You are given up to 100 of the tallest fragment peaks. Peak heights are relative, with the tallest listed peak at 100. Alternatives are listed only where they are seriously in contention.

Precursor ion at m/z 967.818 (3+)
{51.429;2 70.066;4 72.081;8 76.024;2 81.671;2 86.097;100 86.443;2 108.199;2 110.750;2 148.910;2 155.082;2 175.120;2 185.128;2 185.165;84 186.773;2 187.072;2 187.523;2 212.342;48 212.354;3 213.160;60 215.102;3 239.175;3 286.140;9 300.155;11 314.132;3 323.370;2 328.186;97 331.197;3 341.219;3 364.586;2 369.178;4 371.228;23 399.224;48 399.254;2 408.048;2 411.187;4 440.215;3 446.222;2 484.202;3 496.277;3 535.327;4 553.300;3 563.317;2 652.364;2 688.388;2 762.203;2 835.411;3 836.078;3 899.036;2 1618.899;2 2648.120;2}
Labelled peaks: 175.120 [y1], 535.327 [y10++], 213.160 [b2], 328.186 [b3], 399.224 [b4], 496.277 [b5], 553.300 [b6], 652.364 [b7], 185.165 [a2], 371.228 [a4], 155.082 [int(PG)], 187.072 [int(DA)], 215.102 [int(VD)], 286.140 [int(VDA)], 341.219 [int(GGIL)], 369.178 [int(PGVD)], 484.202 [int(PGVDD)], 70.066 [imm(P)], 72.081 [imm(V)], 86.097 [imm(L/I)]
Peptide call: IVDAPGVDDAQWEGTYDRPTGGILTVR
Estimated confidence: fairly confident, 90%
Alternative assignments: none
PTMs: none; Molecular formula: C127H197N35O43; Explained intensity: 79%; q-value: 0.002; Measured neutral mass: 2900.432 Da; Specificity: one end was not made by the enzyme

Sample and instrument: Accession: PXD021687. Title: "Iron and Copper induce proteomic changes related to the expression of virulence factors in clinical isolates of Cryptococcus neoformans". In terms of species, the sample is from Cryptococcus neoformans VNI. Sample details: strain: clinical isolate 2807 (VNI); material: cytoplasmic protein extract of yeast cells; medium: minimal medium. The protease here was trypsin. The instrument was Q Exactive HF.